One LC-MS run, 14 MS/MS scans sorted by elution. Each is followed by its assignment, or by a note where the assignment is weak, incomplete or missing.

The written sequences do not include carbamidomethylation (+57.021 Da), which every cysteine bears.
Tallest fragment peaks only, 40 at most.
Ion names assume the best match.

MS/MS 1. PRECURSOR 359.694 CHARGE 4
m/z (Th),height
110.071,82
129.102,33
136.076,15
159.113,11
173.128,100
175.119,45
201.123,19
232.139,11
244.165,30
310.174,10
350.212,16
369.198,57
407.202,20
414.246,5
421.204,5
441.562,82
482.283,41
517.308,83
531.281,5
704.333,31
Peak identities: [(175.119, "y1 +R"), (232.139, "y2 +G"), (369.198, "y3 +H"), (482.283, "y4 +L"), (310.174, "y5(2+) +H"), (441.562, "y11(3+)"), (201.123, "b2 +LS"), (173.128, "a2"), (110.071, "immonium H"), (136.076, "immonium Y")]
First choice: LSERPAYHLHGR - 99%
Bonds covered: 7 of 11 | Source protein: Glutathione S-transferase family protein (PP_2536, Q88JW1) | Taxon: Pseudomonas putida | Observed mass: 1434.747 Da | Order taken from the database: E3-Y7

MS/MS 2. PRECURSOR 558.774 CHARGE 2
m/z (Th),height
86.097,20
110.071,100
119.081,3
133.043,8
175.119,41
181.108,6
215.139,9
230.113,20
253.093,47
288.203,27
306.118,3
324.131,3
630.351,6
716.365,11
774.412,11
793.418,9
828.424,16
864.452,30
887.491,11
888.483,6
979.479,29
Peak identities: [(175.119, "y1 +R"), (630.351, "y6"), (793.418, "y7 +Y"), (864.452, "y8 +A"), (979.479, "y9 +D"), (253.093, "b2 +HD"), (324.131, "b3 +A"), (306.118, "b3-H2O"), (110.071, "immonium H")]
First choice: HDAYAAVVDR - 99%
Bonds covered: 5 of 9 | Source protein: Glutamyl-Q tRNA(Asp) synthetase (gluQ, Q88DX4) | Taxon: Pseudomonas putida | Observed mass: 1115.533 Da | Order taken from the database: A5-D9

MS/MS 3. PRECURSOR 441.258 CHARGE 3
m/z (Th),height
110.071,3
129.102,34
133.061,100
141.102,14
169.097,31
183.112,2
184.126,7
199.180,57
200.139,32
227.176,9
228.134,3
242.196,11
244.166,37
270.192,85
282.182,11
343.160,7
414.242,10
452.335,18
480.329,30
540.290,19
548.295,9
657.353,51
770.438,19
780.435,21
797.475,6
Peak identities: [(133.061, "y1 +N"), (270.192, "b2 +RI"), (184.126, "b3(2+) +P"), (480.329, "b4 +I"), (780.435, "b7 +NGE"), (228.134, "y2-H2O"), (242.196, "a2"), (452.335, "a4"), (141.102, "internal PA-CO"), (169.097, "internal PA"), (282.182, "internal PAL")]
First choice: RIPINGEKPALN - 99%
Bonds covered: 5 of 11 | Source protein: Small heat shock protein IbpA (ibpA, Q88LF1) | Taxon: Pseudomonas putida | Observed mass: 1320.752 Da | Order taken from the database: R1-I2, N5-E7, K8-L11

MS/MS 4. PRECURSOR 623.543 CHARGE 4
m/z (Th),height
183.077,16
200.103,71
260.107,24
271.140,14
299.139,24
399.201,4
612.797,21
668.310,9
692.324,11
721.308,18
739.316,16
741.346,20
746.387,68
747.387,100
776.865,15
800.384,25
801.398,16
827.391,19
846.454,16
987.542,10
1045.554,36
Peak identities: [(692.324, "y5"), (612.797, "y9(2+)"), (741.346, "y11(2+) +EQ"), (776.865, "y12(2+) +A"), (827.391, "y13(2+) +T"), (739.316, "b6"), (668.310, "y10-NH3(2+)"), (721.308, "b6-H2O")]
First choice: WHQDATVTAEQYQQLHDQHR - 90%
Bonds covered: 6 of 19 | Source protein: 2-oxoadipate dioxygenase/decarboxylase (hglS, Q88CC1) | Taxon: Pseudomonas putida | Observed mass: 2490.143 Da | Order taken from the database: W1-T6, E10-Q11, Y12-L15, H16-R20

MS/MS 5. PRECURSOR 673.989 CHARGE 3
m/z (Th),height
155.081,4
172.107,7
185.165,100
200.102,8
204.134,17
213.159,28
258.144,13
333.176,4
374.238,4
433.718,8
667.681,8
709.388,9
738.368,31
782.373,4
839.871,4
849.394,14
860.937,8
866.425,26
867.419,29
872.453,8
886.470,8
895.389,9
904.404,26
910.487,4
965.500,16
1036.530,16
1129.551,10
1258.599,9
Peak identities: [(204.134, "y2 +GK"), (333.176, "y3 +E"), (709.388, "y6 +TFK"), (872.453, "y7 +Y"), (1129.551, "y9 +EQ"), (1258.599, "y10 +E"), (782.373, "y13(2+) +GTF"), (839.871, "y14(2+) +D"), (904.404, "y15(2+) +E"), (213.159, "b2 +LV"), (895.389, "y15-H2O(2+)"), (185.165, "a2"), (258.144, "internal KE")]
First choice: LVEDGTFEEQYTFKEGK - 99%
Bonds covered: 9 of 16 | Source protein: Uncharacterized protein (PP_5467, A0A140FW16) | Taxon: Pseudomonas putida | Observed mass: 2018.945 Da | Order taken from the database: L1-V2, G5-F7, E9-Q10, T12-K14, G16-K17

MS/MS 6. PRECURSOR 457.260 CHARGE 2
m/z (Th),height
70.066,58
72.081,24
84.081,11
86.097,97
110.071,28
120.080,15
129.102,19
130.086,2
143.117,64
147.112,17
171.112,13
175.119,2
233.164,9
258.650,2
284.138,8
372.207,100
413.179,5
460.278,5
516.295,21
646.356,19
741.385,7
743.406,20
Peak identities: [(147.112, "y1 +K"), (460.278, "y4 +ELA"), (646.356, "y5 +W"), (743.406, "y6 +P"), (372.207, "y6(2+)"), (171.112, "b2 +GL"), (129.102, "y1-H2O"), (130.086, "y1-NH3"), (143.117, "a2"), (284.138, "internal PW"), (413.179, "internal PWE"), (70.066, "immonium P"), (84.081, "immonium K-NH3"), (86.097, "immonium L/I")]
First choice: GLPWELAK - 65% or GLPWEIAK - 30%
Observed mass: 912.505 Da

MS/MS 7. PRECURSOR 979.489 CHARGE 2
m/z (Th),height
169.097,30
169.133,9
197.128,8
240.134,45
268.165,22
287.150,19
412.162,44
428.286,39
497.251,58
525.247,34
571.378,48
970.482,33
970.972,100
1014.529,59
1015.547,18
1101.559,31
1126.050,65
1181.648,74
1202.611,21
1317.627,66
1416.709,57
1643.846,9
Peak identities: [(571.378, "y5"), (1014.529, "y9"), (1101.559, "y10 +S"), (1202.611, "y11 +T"), (1317.627, "y12 +D"), (1416.709, "y13 +V"), (1643.846, "y16 +GGI"), (412.162, "b4-NH3"), (525.247, "b5-NH3"), (287.150, "a2"), (970.482, "prec-H2O(2+)"), (970.972, "prec-NH3(2+)")]
First choice: QWGGIVDTSPDACPIITK - 90%
Bonds covered: 7 of 17 | Source protein: Sarcosine oxidase subunit beta (soxB, Q88R11) | Taxon: Pseudomonas putida | Observed mass: 1956.963 Da | Order taken from the database: Q1-W2, G3-I5, P10-C13, P14-K18

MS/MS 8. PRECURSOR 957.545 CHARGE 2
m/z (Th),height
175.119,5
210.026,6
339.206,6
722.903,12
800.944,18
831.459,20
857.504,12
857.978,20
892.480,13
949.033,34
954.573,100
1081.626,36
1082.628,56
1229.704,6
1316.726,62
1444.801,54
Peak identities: [(175.119, "y1 +R"), (857.504, "y8"), (954.573, "y9 +P"), (1082.628, "y10 +Q"), (1229.704, "y11 +F"), (1316.726, "y12 +S"), (1444.801, "y13 +Q"), (722.903, "y13(2+)"), (800.944, "y15(2+) +GV"), (892.480, "y17-NH3(2+)"), (949.033, "prec-NH3(2+)")]
First choice: LSIGVQSFQPAKLEALGR - 90%
Bonds covered: 8 of 17 | Source protein: Heme chaperone HemW (yggW, Q88CS9) | Taxon: Pseudomonas putida | Observed mass: 1913.075 Da | Order taken from the database: L1-I3, G4-V5, A11-G17

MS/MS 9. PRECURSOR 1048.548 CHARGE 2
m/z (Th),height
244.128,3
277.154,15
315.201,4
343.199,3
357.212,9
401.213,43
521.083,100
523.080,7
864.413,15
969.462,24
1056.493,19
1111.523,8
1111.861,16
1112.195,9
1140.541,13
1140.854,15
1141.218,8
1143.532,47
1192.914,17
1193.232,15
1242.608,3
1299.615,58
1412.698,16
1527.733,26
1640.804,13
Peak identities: [(401.213, "y3 +PER"), (969.462, "y8"), (1056.493, "y9 +S"), (1143.532, "y10 +S"), (1242.608, "y11 +V"), (1299.615, "y12 +G"), (1412.698, "y13 +L"), (1527.733, "y14 +D"), (1640.804, "y15 +L"), (244.128, "b3 +VSG"), (343.199, "b4 +V"), (315.201, "a4"), (357.212, "internal SGVL")]
First choice: VSGVLLDLGVSSPQLDDPER - 99%
Bonds covered: 11 of 19 | Source protein: Ribosomal RNA small subunit methyltransferase H (rsmH, Q88N84) | Taxon: Pseudomonas putida | Observed mass: 2095.081 Da | Order taken from the database: V1-G3, P13-D17, P18-R20

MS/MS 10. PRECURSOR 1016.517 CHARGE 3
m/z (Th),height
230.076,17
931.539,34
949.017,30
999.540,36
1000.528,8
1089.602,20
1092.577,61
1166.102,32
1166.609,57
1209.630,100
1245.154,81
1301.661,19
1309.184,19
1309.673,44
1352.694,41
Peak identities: [(931.539, "y9"), (1089.602, "y11 +GT"), (1301.661, "y13 +PD"), (949.017, "y19(2+)"), (999.540, "y20(2+) +T"), (1092.577, "y21(2+) +W"), (1166.102, "y22(2+) +F"), (1209.630, "y23(2+) +S"), (1245.154, "y24(2+) +A"), (1309.184, "y25(2+) +Q"), (1352.694, "y26(2+) +S"), (230.076, "b3 +GGD"), (1166.609, "y22(2+)+i")]
First choice: GGDLSQASFWTGLRPATPDGTPIVGATAFR picked at isotope +1 - 75% or GGDLSEASFWTGLRPATPDGTPIVGATAFR - 10%
Observed mass: 3046.529 Da (M+1 peak)

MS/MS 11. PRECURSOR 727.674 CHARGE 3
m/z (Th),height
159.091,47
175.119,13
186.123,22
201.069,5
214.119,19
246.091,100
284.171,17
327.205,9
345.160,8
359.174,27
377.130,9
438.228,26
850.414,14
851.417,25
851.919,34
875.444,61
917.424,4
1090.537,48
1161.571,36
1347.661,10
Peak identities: [(284.171, "y2 +HK"), (875.444, "y7"), (438.228, "y7(2+)"), (1090.537, "y10 +GGT"), (1161.571, "y11 +A"), (1347.661, "y12 +W"), (246.091, "b2 +MN"), (359.174, "b3 +I"), (186.123, "internal VN-CO"), (214.119, "internal VN"), (327.205, "internal NIV"), (345.160, "internal VNM"), (377.130, "internal NMM"), (159.091, "immonium W")]
First choice: MNIVNMMWAGGTPYMSIHK - 90%
Bonds covered: 7 of 18 | Source protein: Glycosyl transferase (PP_4938, Q88D89) | Taxon: Pseudomonas putida | Observed mass: 2180.000 Da | Order taken from the database: M1-N2, V4-M7, G10-T12, P13-I17, H18-K19

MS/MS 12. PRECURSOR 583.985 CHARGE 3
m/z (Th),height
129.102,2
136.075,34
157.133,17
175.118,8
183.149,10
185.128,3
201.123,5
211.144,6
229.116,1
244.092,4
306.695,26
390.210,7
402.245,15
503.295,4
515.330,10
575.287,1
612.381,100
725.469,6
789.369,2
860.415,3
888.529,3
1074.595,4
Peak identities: [(175.118, "y1 +R"), (402.245, "y3 +VQ"), (515.330, "y4 +I"), (612.381, "y5 +P"), (306.695, "y5(2+)"), (725.469, "y6 +L"), (888.529, "y7 +Y"), (185.128, "b2 +AI"), (157.133, "a2"), (183.149, "internal LP-CO"), (201.123, "internal IS"), (211.144, "internal LP"), (244.092, "internal GDA"), (136.075, "immonium Y")]
First choice: AIGDAYISAYLPIVQR - 90%
Bonds covered: 7 of 15 | Source protein: Oxygen-dependent coproporphyrinogen-III oxidase (hemF, A0AAW4C195) | Taxon: Pseudomonas putida | Observed mass: 1748.933 Da | Order taken from the database: A1-I2, G3-A9, V14-Q15

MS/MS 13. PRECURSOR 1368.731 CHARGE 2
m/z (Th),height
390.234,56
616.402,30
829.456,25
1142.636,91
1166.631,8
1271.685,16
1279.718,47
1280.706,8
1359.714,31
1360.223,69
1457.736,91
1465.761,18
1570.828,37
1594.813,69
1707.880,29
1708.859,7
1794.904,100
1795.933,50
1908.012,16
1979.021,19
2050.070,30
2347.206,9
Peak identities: [(390.234, "y4"), (616.402, "y6 +LI"), (1142.636, "y11"), (1271.685, "y12 +E"), (1457.736, "y14 +GE"), (1570.828, "y15 +L"), (1707.880, "y16 +H"), (1794.904, "y17 +S"), (1908.012, "y18 +I"), (1979.021, "y19 +A"), (2050.070, "y20 +A"), (829.456, "b9"), (1166.631, "b12 +ISH"), (1279.718, "b13 +L"), (1465.761, "b15 +GE"), (1594.813, "b16 +E"), (2347.206, "b23"), (1359.714, "prec-H2O(2+)"), (1360.223, "prec-NH3(2+)")]
First choice: IFGGNVVAAISHLGEEPSINDLIGSVK - 90%
Bonds covered: 11 of 26 | Source protein: ATP synthase gamma chain (atpG, Q88BX3) | Taxon: Pseudomonas putida | Observed mass: 2735.447 Da | Order taken from the database: I1-V7, G14-E15, P17-D21, G24-K27

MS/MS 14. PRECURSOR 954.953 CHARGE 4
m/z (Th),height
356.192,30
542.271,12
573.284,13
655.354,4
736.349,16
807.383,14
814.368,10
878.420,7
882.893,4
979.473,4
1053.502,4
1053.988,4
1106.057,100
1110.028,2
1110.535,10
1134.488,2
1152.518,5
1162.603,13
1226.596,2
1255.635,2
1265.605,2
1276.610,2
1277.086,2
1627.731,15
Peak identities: [(573.284, "y5"), (736.349, "y6 +Y"), (807.383, "y7 +A"), (878.420, "y8 +A"), (979.473, "y9 +T"), (1627.731, "y14"), (814.368, "y14(2+)"), (882.893, "y15(2+) +H"), (1053.502, "y18(2+) +DLL"), (1110.028, "y19(2+) +L"), (1276.610, "y22(2+) +TTM"), (1152.518, "b9"), (1265.605, "b10 +I"), (1134.488, "b9-H2O")]
First choice: ECFDLRPYAITTMLDLLHPMYQETAAYGHFGR - 90%
Bonds covered: 11 of 31 | Source protein: S-adenosylmethionine synthase (metK, Q88D60) | Taxon: Pseudomonas putida | Observed mass: 3815.783 Da | Order taken from the database: E1-A9, T11-M13, D15-L17, P19-E23, G28-R32

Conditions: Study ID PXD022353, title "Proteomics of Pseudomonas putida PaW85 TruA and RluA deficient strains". Taxon: Pseudomonas putida KT2440. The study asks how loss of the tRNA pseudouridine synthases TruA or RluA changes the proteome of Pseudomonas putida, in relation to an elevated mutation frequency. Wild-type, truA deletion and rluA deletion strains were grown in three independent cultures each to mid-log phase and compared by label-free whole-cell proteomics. Experimental condition: strain: PaW85 (KT2440 isogenic); material: whole cells; genotype: wild type; medium: M9 glucose + casamino acids; time: mid-log phase. The digest was prepared with trypsin. What were the spectra measured on? LTQ Orbitrap XL.